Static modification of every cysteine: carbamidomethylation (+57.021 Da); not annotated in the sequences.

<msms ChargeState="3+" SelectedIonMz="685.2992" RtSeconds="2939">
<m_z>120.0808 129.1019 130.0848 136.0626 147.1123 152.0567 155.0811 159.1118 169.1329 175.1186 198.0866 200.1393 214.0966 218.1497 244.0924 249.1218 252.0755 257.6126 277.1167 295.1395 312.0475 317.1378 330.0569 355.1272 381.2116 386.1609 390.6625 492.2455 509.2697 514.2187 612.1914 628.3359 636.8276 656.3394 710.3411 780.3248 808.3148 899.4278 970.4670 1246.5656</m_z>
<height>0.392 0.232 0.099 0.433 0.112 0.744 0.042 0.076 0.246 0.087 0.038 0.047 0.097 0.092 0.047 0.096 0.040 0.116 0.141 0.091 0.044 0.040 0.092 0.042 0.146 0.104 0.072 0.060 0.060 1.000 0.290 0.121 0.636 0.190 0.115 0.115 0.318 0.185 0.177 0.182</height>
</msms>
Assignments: 120.0808 -> immonium F; 129.1019 -> y1-H2O; 130.0848 -> y1-NH3; 147.1123 -> y1; 200.1393 -> y2-H2O; 218.1497 -> y2; 244.0924 -> int(DQ); 249.1218 -> int(FE-CO); 257.6126 -> b4-H3PO4^2; 277.1167 -> int(FE); 317.1378 -> b2; 355.1272 -> b5^2; 381.2116 -> y3; 386.1609 -> b3-H3PO4; 492.2455 -> y4-NH3; 509.2697 -> y4; 514.2187 -> b4-H3PO4; 612.1914 -> b4; 656.3394 -> y5; 710.3411 -> b6-H3PO4; 780.3248 -> a6; 808.3148 -> b6; 899.4278 -> y7; 970.4670 -> y8; 1246.5656 -> y10
Interpretation: RCS[+79.9663]QPVFEADQFQYAK (confidence 99%)
Modifications: phosphorylation on S3 | Formula: C87H129N24O30PS | Mass error: -0.3 ppm | Bonds covered: 11 of 15 | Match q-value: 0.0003 | From protein: T-cell activation Rho GTPase-activating protein (TAGAP, Q8N103) | Position in protein: 712-727 | Organism: Homo sapiens | Residues the ladder does not order: R1-C2, S3-Q4, F7-E8, D10-Q11

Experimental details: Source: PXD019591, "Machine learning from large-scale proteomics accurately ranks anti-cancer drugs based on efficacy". The material is from Homo sapiens. Sample details: material: cancer cell line. The proteins were cleaved with trypsin. Note that the instrument was Q Exactive Plus.